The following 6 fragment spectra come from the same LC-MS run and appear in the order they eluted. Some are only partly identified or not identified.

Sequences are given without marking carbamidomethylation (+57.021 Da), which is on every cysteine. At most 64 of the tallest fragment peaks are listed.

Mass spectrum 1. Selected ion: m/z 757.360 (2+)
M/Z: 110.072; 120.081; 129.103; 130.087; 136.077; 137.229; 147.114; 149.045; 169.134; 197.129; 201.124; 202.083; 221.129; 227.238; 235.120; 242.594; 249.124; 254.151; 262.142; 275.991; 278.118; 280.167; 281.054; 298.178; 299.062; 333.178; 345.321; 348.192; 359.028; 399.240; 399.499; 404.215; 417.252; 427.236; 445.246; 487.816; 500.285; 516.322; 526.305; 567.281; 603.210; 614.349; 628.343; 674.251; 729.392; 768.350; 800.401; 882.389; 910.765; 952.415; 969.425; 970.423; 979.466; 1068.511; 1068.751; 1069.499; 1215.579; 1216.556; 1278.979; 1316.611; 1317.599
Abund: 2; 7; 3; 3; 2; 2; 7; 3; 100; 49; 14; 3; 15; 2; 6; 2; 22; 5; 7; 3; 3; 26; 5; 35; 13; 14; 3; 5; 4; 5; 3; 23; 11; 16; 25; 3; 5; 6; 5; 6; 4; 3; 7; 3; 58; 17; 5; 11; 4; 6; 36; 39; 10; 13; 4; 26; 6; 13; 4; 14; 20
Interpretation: PVTFVSN[+0.9840]SNYAADK
Estimated probability: 80%
Alternative assignments: PVTFVSNSNYAADK isolated at M+1 (5%)
Ions assigned for the leading candidate:
ion	m/z
y1	147.11
y2	262.14
y3	333.18
y4	404.22
y5	567.28
y7	768.35
y9	970.42
y10	1069.50
y11	1216.56
y12	1317.60
b2	197.13
b3	298.18
b4	445.25
y1-H2O	129.10
y1-NH3	130.09
y9-H2O	952.42
b3-H2O	280.17
b4-H2O	427.24
b5-H2O	526.31
a2	169.13
a4	417.25
internal VT	201.12
internal SN	202.08
internal TF-CO	221.13
internal TF	249.12
internal VTF	348.19
imm F	120.08
imm Y	136.08

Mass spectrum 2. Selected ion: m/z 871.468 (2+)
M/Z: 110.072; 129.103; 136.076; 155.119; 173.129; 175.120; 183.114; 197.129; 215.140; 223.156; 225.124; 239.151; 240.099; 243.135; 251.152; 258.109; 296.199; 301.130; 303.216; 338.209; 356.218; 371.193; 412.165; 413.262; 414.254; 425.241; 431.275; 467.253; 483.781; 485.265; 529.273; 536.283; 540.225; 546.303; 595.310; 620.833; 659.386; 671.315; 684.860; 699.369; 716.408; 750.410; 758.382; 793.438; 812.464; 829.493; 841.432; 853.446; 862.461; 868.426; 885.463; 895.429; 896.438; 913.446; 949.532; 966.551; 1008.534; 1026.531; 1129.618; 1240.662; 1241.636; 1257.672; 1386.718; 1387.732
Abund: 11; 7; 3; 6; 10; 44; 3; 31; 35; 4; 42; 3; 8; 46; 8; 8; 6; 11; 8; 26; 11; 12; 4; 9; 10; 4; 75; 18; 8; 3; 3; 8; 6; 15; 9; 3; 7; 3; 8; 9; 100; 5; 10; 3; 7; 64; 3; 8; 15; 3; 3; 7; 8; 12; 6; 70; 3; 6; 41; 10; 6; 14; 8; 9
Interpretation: [+42.0106]-SLLEQYHLGLDQKR
Estimated probability: 99%
Modified residues: acetylation on the N-terminus
Ions assigned:
ion	m/z
y1	175.12
y2	303.22
y3	431.28
y4	546.30
y5	659.39
y6	716.41
y7	829.49
y8	966.55
y8^2	483.78
y9	1129.62
y10	1257.67
y11	1386.72
y12^2	750.41
b2	243.14
b3	356.22
b4	485.27
b7	913.45
b8	1026.53
y3-H2O	413.26
y4-NH3	529.27
y7-NH3	812.46
y8-NH3	949.53
y10-NH3^2	620.83
y11-H2O^2	684.86
b2-H2O	225.12
b3-H2O	338.21
b4-H2O	467.25
b5-H2O	595.31
b6-H2O	758.38
b7-H2O	895.43
a2	215.14
precursor-H2O^2	862.46
internal HL-CO	223.16
internal EQ-H2O	240.10
internal HL	251.15
internal EQ	258.11
internal YH	301.13
internal LEQ	371.19
imm H	110.07
imm Y	136.08
b7-H2O+i	896.44
y11+i	1387.73

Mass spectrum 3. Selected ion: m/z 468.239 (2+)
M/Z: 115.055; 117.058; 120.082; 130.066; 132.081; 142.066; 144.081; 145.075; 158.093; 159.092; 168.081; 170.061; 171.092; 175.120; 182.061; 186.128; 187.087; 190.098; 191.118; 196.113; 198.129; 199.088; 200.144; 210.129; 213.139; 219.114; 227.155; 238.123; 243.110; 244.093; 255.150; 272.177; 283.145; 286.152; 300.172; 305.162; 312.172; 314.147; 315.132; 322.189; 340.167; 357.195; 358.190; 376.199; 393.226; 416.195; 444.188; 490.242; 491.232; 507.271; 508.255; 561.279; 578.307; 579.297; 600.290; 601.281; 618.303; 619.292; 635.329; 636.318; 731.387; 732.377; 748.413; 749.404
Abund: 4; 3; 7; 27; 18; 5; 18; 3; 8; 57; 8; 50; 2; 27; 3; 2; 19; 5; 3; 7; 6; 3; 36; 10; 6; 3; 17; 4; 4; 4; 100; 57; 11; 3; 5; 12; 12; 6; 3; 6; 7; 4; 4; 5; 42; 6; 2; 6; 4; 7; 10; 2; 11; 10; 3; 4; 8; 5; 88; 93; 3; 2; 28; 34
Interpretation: WLGAN[+0.9840]AFR
Estimated probability: 90%
Modified residues: deamidation on N5
Ions assigned:
ion	m/z
y1	175.12
y2	322.19
y3	393.23
y4	508.26
y5	579.30
y6	636.32
y7	749.40
b2	300.17
b3	357.20
y1-NH3	158.09
y2-NH3	305.16
y3-NH3	376.20
y4-H2O	490.24
y4-NH3	491.23
y6-NH3	619.29
y7-NH3	732.38
a2	272.18
internal GAN[+0.9840]	244.09
internal GAN[+0.9840]A	315.13
imm F	120.08
imm W	159.09

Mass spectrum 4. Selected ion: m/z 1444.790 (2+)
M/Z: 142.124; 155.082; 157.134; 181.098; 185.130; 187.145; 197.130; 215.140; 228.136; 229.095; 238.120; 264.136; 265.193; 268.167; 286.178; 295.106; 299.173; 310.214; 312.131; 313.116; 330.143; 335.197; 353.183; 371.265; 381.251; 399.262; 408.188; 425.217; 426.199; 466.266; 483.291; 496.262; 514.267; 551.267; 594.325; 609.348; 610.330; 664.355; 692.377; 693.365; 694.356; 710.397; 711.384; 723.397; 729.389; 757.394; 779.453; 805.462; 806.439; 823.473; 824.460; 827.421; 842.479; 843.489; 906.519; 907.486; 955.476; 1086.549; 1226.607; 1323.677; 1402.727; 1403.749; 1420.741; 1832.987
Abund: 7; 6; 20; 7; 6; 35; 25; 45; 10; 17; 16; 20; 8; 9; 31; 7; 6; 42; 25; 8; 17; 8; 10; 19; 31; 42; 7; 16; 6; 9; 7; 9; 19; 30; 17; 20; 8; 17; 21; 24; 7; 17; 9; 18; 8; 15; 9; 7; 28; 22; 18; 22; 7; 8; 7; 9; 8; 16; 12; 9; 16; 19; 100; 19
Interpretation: ITIAINNTLTPTTLPPGTIQYLTDTSK isolated at M+1
Estimated probability: 85%
Alternative assignments: something unlisted (15%)
Modified residues: none
Ions assigned:
ion	m/z
y3	335.20
y5	551.27
y6	664.36
y7	827.42
y8	955.48
y12	1323.68
y13	1420.74
y17	1832.99
b2	215.14
b4	399.26
y13-H2O	1402.73
b2-H2O	197.13
b3-H2O	310.21
b4-H2O	381.25
b7-NH3	723.40
b8-H2O	823.47
b8-NH3	824.46
a2	187.15
a4	371.27
internal PG	155.08
internal IA-CO	157.13
internal IA	185.13
internal IN	228.14
internal NN	229.10
internal TIA-H2O	268.17
internal TIA	286.18
internal AIN	299.17
internal NNT-H2O	312.13
internal NNT	330.14
internal PPGT	353.18
internal PPGTI	466.27
internal PPGTIQ	594.33

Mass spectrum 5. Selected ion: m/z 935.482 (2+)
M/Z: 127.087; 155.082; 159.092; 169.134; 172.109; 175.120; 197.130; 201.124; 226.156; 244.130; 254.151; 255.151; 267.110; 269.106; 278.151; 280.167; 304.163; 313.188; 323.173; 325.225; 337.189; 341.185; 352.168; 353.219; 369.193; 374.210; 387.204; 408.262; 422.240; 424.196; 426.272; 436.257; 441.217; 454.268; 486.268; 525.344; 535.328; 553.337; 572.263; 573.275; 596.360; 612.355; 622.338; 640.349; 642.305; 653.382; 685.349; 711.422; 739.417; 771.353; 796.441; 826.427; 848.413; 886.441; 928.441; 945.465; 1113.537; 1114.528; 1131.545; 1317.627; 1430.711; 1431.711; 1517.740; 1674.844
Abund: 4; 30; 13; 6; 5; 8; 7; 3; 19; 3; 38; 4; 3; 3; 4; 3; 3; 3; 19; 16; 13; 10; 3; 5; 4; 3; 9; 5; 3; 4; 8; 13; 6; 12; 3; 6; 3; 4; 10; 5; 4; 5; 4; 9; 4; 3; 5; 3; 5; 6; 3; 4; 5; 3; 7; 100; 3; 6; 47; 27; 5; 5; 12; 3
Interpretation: VPGVSLWWPYLMHER
Estimated probability: 99%
Modified residues: none
Ions assigned:
ion	m/z
y1	175.12
y2	304.16
y4	572.26
y5	685.35
y6	848.41
y7	945.47
y8	1131.55
y9	1317.63
y10	1430.71
y11	1517.74
b2	197.13
b3	254.15
b4	353.22
b6	553.34
b7	739.42
y3-NH3	424.20
y7-NH3	928.44
y8-H2O	1113.54
y8-NH3	1114.53
b5-H2O	422.24
b6-H2O	535.33
a2	169.13
a3	226.16
a4	325.23
a6	525.34
a7	711.42
internal PG-CO	127.09
internal PG	155.08
internal SL	201.12
internal GVS	244.13
internal HE	267.11
internal MH	269.11
internal PGVS	341.19
internal SLW-H2O	369.19
internal PYL	374.21
internal SLW	387.20
internal PGVSL	454.27
internal PGVSLW	640.35
internal PYLMH	642.31
internal PYLMHE	771.35
imm W	159.09
y10+i	1431.71

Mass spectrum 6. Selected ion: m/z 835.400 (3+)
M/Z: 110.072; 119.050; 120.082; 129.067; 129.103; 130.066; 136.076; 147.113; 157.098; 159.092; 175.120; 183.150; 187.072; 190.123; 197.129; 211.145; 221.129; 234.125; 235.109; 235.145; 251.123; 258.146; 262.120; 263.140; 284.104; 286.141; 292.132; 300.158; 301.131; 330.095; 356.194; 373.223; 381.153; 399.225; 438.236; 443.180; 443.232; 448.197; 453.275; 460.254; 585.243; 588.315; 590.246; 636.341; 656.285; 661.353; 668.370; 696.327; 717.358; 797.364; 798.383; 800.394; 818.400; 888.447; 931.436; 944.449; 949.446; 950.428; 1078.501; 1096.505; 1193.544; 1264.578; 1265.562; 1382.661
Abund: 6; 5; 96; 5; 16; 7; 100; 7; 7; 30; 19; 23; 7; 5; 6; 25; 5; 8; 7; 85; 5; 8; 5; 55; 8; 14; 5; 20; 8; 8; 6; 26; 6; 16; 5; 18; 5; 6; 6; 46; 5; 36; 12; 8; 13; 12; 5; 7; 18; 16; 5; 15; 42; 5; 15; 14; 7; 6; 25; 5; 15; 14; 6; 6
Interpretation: YVVGELIWN[+0.9840]FADFMTEQSPTR
Estimated probability: 98%
Modified residues: deamidation on N9
Ions assigned:
ion	m/z
y1	175.12
y3	373.22
y4	460.25
y5	588.32
y6	717.36
y7	818.40
y8	949.45
y9	1096.51
b2	263.14
b6	661.35
y3-NH3	356.19
y4-NH3	443.23
y7-H2O	800.39
y8-H2O	931.44
y9-H2O	1078.50
y10-H2O	1193.54
y11-H2O	1264.58
y11-NH3	1265.56
a2	235.15
internal VG-CO	129.10
internal VG	157.10
internal GE	187.07
internal VGE	286.14
internal GEL	300.16
internal VGEL	399.23
imm F	120.08
imm Y	136.08
imm W	159.09

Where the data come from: Origin (species): Homo sapiens. Enzyme: trypsin. Fragmentation technique: HCD.